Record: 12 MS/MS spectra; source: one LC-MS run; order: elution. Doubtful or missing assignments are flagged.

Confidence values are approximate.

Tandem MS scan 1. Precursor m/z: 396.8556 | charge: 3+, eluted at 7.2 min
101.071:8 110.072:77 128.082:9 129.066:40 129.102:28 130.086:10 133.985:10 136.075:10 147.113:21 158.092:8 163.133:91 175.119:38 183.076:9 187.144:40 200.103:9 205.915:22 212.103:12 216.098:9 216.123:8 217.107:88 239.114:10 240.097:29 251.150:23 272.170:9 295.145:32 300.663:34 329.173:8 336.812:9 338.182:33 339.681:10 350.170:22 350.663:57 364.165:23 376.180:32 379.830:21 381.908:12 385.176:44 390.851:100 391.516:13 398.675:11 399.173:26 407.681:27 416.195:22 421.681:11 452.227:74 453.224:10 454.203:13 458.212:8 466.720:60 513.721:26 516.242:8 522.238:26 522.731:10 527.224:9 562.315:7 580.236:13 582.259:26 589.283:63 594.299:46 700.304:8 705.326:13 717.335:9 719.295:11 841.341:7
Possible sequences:
* QQTNQHNYR | 0.99
Peak identities: 101.07 [a(1)], 110.07 [immonium H], 136.08 [immonium Y], 158.09 [y(1)-NH3], 175.12 [y(1)], 216.10 [internal TN], 239.11 [b(2)-H2O], 240.10 [b(2)-NH3], 295.15 [y(4) 2+], 338.18 [y(2)], 350.66 [y(5)-NH3 2+], 390.85 [parent-H2O 3+], 407.68 [y(6)-NH3 2+], 416.20 [y(6) 2+], 452.23 [y(3)], 454.20 [b(4)-H2O], 466.72 [y(7) 2+], 522.24 [y(8)-NH3 2+], 582.26 [b(5)-H2O], 589.28 [y(4)], 717.34 [y(5)]

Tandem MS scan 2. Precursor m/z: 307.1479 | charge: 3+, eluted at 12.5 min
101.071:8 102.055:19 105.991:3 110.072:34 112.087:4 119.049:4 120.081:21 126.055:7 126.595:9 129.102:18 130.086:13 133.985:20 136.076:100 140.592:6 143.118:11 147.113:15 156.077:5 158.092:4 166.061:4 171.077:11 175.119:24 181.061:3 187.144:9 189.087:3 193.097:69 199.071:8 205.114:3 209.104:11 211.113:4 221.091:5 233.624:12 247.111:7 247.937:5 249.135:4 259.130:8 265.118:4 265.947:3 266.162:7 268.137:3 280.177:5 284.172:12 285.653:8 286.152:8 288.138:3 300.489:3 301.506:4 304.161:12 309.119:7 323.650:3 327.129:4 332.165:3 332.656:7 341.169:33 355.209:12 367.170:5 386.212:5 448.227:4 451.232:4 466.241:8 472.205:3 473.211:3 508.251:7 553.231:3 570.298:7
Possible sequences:
* GYESQAHK | 0.98
Peak identities: 101.07 [immonium Q], 102.06 [immonium E], 110.07 [immonium H], 129.10 [y(1)-H2O], 130.09 [y(1)-NH3], 136.08 [immonium Y], 147.11 [y(1)], 193.10 [a(2)], 209.10 [internal AH], 221.09 [b(2)], 233.62 [y(4)-NH3 2+], 266.16 [y(2)-H2O], 284.17 [y(2)], 285.65 [y(5) 2+], 288.14 [y(7) 3+], 341.17 [y(6)-H2O 2+], 355.21 [y(3)], 466.24 [y(4)-NH3], 570.30 [y(5)]

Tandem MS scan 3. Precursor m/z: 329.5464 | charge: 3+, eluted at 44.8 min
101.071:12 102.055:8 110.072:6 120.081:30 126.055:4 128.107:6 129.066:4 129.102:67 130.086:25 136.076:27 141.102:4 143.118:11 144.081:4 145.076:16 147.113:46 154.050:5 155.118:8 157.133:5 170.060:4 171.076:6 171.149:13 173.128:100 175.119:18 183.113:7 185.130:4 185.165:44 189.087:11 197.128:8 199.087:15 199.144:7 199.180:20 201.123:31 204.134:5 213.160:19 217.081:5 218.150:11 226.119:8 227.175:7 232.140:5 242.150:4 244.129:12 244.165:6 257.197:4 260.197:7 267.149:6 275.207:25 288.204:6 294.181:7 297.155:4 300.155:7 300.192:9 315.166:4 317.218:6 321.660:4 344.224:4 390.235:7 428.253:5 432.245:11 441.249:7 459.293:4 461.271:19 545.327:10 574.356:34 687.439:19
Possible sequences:
* TVVLLADKK | 0.99
Peak identities: 129.10 [y(1)-H2O], 130.09 [y(1)-NH3], 147.11 [y(1)], 173.13 [a(2)], 183.11 [b(2)-H2O], 201.12 [b(2)], 257.20 [y(2)-H2O], 275.21 [y(2)], 300.16 [internal LAD], 300.19 [b(3)], 315.17 [internal ADK], 344.22 [y(6) 2+], 390.24 [y(3)], 428.25 [internal LADK], 461.27 [y(4)], 574.36 [y(5)], 687.44 [y(6)]

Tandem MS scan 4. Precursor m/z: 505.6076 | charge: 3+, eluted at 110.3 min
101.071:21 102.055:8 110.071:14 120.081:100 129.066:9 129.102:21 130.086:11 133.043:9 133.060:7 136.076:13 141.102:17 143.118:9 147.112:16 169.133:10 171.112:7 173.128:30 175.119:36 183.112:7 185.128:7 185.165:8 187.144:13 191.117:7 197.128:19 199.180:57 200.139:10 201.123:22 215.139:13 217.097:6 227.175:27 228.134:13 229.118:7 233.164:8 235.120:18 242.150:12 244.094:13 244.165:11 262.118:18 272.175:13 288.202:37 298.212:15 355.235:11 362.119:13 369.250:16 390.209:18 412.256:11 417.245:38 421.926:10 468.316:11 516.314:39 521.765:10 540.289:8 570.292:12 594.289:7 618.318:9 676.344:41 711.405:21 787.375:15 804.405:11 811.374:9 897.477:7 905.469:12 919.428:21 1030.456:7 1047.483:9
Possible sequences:
* LLAAVQDQC[Carbamidomethyl]VEIR | 0.99
Peak identities: 101.07 [immonium Q], 102.06 [immonium E], 133.04 [immonium C(cam)], 175.12 [y(1)], 199.18 [a(2)], 227.18 [b(2)], 242.15 [internal AAV], 288.20 [y(2)], 298.21 [b(3)], 355.24 [internal LAAV], 369.25 [b(4)], 417.25 [y(3)], 468.32 [b(5)], 516.31 [y(4)], 676.34 [y(5)], 711.41 [b(7)], 787.38 [y(6)-NH3], 804.41 [y(6)], 919.43 [y(7)], 1030.46 [y(8)-NH3], 1047.48 [y(8)]

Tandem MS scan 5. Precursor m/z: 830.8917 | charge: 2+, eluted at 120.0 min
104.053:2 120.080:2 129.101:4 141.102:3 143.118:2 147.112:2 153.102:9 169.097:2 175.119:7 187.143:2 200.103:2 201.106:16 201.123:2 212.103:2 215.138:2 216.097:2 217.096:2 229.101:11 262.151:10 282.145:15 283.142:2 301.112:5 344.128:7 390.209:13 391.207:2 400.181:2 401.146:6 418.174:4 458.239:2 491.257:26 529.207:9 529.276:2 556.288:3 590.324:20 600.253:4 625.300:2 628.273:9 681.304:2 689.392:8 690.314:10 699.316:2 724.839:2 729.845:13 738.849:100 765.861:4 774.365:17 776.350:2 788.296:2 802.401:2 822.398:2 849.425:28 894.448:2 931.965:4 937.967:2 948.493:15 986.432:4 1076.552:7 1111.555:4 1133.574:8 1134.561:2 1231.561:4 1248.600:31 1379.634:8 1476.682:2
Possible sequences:
* [Carbamyl]-AAPMNGQVC[Carbamidomethyl]VVTGASR | 0.90
Peak identities: 104.05 [immonium M], 175.12 [y(1)], 216.10 [internal GAS], 262.15 [y(2)], 283.14 [b(3)], 390.21 [y(4)], 491.26 [y(5)], 590.32 [y(6)], 689.39 [y(7)], 729.85 [y(14)-NH3 2+], 849.43 [y(8)], 948.49 [y(9)], 1076.55 [y(10)], 1133.57 [y(11)]

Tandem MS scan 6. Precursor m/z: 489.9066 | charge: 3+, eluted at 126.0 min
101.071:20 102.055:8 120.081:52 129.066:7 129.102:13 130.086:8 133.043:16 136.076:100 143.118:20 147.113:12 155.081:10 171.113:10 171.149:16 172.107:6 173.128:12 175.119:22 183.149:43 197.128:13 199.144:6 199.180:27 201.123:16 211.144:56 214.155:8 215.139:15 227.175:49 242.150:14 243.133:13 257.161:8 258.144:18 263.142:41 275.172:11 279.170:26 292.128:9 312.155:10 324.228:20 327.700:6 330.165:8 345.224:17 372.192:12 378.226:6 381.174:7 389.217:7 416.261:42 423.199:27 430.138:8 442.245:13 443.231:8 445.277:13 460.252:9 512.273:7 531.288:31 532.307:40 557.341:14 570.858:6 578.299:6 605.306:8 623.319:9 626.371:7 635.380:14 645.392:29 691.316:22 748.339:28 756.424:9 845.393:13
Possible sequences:
* QLFAYPGC[Carbamidomethyl]DAGIR | 0.99
Peak identities: 101.07 [a(1)], 120.08 [immonium F], 133.04 [immonium C(cam)], 136.08 [immonium Y], 175.12 [y(1)], 214.16 [a(2)], 242.15 [b(2)], 345.22 [y(3)], 372.19 [b(3)-NH3], 389.22 [b(3)], 416.26 [y(4)], 423.20 [y(8) 2+], 430.14 [internal PGC[Carbamidomethyl]D], 442.25 [b(4)-H2O], 443.23 [b(4)-NH3], 460.25 [b(4)], 531.29 [y(5)], 605.31 [b(5)-H2O], 623.32 [b(5)], 691.32 [y(6)], 748.34 [y(7)], 845.39 [y(8)]

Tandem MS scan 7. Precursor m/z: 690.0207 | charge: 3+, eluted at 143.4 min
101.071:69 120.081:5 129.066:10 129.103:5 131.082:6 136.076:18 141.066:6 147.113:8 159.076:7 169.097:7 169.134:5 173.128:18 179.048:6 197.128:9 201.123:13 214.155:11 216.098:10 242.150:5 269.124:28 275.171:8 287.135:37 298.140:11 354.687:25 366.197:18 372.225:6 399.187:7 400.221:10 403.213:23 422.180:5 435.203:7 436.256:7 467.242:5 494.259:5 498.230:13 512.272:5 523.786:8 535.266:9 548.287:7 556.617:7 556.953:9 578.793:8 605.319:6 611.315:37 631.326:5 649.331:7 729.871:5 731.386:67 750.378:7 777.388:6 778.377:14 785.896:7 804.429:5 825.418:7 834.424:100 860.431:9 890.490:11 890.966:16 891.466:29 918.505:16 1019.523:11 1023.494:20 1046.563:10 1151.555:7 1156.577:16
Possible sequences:
* ASQLPAETLHQITELC[Carbamidomethyl]GAK at M+1 | 0.90
Peak identities: 101.07 [immonium Q], 129.10 [y(1)-H2O], 131.08 [a(2)], 141.07 [b(2)-H2O], 147.11 [y(1)], 159.08 [b(2)], 201.12 [y(2)-NH3], 269.12 [b(3)-H2O], 275.17 [y(3)], 287.14 [b(3)], 298.14 [internal PAE], 372.23 [a(4)], 399.19 [internal PAET], 400.22 [b(4)], 435.20 [y(4)], 512.27 [internal PAETL], 548.29 [y(5)], 578.79 [y(10) 2+], 649.33 [internal PAETLH], 750.38 [y(13) 2+], 777.39 [y(14)-NH3 2+], 778.38 [y(7)], 785.90 [y(14) 2+], 825.42 [y(15)-H2O 2+], 834.42 [y(15) 2+], 890.97 [y(16) 2+], 891.47 [y(8)], 1019.52 [y(9)], 1156.58 [y(10)]

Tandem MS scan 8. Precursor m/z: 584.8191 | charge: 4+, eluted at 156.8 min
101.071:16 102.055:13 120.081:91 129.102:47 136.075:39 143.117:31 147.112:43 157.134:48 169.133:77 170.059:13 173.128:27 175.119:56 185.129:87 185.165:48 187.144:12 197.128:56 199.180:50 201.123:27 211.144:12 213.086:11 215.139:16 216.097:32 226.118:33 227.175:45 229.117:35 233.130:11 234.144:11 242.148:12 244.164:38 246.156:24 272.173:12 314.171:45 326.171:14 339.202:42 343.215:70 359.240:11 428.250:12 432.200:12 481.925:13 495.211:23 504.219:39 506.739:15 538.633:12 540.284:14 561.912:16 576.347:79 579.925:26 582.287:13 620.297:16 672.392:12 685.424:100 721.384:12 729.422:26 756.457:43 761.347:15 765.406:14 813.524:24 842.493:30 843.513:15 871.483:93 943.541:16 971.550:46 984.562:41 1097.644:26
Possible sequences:
* LAEPQSQGNSQVLLDAPIQLSK | 0.90
Peak identities: 101.07 [immonium Q], 102.06 [immonium E], 129.10 [y(1)-H2O], 147.11 [y(1)], 157.13 [a(2)], 185.13 [b(2)], 234.14 [y(2)], 314.17 [b(3)], 339.20 [internal PIQ], 343.22 [y(6) 2+], 428.25 [internal SQVL], 685.42 [y(6)], 756.46 [y(7)], 871.48 [y(8)], 984.56 [y(9)], 1097.64 [y(10)]

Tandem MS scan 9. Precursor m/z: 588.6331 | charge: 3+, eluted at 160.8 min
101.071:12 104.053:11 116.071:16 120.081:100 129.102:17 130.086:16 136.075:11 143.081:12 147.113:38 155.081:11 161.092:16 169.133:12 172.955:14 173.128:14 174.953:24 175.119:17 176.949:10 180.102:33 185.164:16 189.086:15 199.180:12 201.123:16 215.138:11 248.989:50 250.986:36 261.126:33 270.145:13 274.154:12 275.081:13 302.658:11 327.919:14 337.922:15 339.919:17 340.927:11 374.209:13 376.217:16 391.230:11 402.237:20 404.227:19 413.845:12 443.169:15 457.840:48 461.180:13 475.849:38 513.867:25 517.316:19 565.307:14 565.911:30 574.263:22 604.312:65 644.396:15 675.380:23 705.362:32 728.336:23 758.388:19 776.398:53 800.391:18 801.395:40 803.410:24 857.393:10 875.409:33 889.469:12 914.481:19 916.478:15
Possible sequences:
* C[Carbamidomethyl]NSVLPGFIATPMTQK | 0.99
Peak identities: 101.07 [immonium Q], 104.05 [immonium M], 120.08 [immonium F], 129.10 [y(1)-H2O], 130.09 [y(1)-NH3], 147.11 [y(1)], 180.10 [y(3)-NH3 2+], 270.15 [internal ATP], 275.08 [b(2)], 302.66 [y(5) 2+], 376.22 [y(3)], 443.17 [b(4)-H2O], 461.18 [b(4)], 574.26 [b(5)], 604.31 [y(5)], 705.36 [y(6)], 728.34 [b(7)], 758.39 [y(7)-H2O], 776.40 [y(7)], 857.39 [b(8)-H2O], 875.41 [b(8)], 889.47 [y(8)]

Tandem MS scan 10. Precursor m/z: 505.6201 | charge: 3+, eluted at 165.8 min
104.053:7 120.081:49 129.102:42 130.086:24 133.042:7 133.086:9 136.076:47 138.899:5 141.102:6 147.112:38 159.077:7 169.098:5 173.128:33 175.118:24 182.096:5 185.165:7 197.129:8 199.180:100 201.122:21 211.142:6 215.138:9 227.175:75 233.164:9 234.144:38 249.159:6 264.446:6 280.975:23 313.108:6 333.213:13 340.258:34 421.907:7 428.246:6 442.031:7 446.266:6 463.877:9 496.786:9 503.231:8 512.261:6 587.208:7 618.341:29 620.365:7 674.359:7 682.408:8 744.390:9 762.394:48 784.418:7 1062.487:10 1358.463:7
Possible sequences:
* LLLINN[Deamidated]AGSLGDVSK | 0.50
* LLLIN[Deamidated]NAGSLGDVSK | 0.50
The peaks do not settle the modification site.
Peak identities for the leading candidate: 129.10 [y(1)-H2O], 130.09 [y(1)-NH3], 147.11 [y(1)], 173.13 [internal SL-CO], 199.18 [a(2)], 201.12 [internal SL], 227.18 [b(2)], 234.14 [y(2)], 333.21 [y(3)], 340.26 [b(3)], 618.34 [y(6)], 682.41 [b(6)], 744.39 [y(8)-H2O], 762.39 [y(8)], 1062.49 [y(11)]

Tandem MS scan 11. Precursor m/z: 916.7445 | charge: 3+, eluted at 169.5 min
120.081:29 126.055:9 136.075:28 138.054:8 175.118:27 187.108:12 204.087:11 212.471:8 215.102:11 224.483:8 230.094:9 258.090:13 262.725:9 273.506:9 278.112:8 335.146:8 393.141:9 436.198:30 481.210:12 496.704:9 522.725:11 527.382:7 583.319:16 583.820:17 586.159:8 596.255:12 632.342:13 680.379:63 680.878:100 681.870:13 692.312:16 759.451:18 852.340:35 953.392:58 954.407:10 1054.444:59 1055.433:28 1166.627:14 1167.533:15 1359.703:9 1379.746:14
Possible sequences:
* DVGSC[Carbamidomethyl]PNSQVFLYNLTTC[Carbamidomethyl]QQTC[Carbamidomethyl]R | 0.90
Peak identities: 120.08 [immonium F], 136.08 [immonium Y], 175.12 [y(1)], 187.11 [a(2)], 215.10 [b(2)], 230.09 [internal C[Carbamidomethyl]P-CO], 258.09 [internal C[Carbamidomethyl]P], 278.11 [internal YN], 335.15 [y(2)], 436.20 [y(3)], 692.31 [y(5)], 852.34 [y(6)], 953.39 [y(7)], 1054.44 [y(8)], 1167.53 [y(9)]

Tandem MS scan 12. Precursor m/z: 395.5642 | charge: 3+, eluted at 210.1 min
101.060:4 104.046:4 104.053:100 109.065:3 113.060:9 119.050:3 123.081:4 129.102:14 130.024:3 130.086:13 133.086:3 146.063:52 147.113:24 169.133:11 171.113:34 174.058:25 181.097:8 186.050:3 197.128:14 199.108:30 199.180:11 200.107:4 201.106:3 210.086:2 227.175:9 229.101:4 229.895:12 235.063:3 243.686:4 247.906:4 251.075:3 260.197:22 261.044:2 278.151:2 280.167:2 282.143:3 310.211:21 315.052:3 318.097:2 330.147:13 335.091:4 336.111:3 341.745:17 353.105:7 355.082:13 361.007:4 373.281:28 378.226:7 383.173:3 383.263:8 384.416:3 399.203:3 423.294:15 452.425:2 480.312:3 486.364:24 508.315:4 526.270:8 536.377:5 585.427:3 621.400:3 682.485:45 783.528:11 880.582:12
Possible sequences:
* [Acetyl]-MMPTPVILLK | 0.99
Peak identities: 104.05 [immonium M], 129.10 [y(1)-H2O], 130.09 [y(1)-NH3], 146.06 [a(1)], 147.11 [y(1)], 169.13 [internal PV-CO], 171.11 [internal PT-CO], 174.06 [b(1)], 181.10 [internal PT-H2O], 197.13 [internal PV], 199.11 [internal PT], 199.18 [internal IL-CO], 201.11 [internal MP-CO], 227.18 [internal IL], 229.10 [internal MP], 243.69 [y(4) 2+], 260.20 [y(2)], 310.21 [internal PVI], 330.15 [internal MPT], 341.75 [y(6) 2+], 373.28 [y(3)], 383.26 [y(7)-H2O 2+], 423.29 [internal PVIL], 486.36 [y(4)], 508.32 [internal PTPVI], 536.38 [internal PVILL], 585.43 [y(5)], 621.40 [internal PTPVIL], 682.49 [y(6)], 783.53 [y(7)], 880.58 [y(8)]

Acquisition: Organism(s): Homo sapiens. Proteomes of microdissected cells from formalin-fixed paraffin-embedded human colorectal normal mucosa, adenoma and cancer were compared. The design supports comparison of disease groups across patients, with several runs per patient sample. Sample conditions: material: colorectal tissue, microdissected cells (FFPE); clinical group: adenoma. Protein cleavage by trypsin. Ion dissociation was performed by HCD.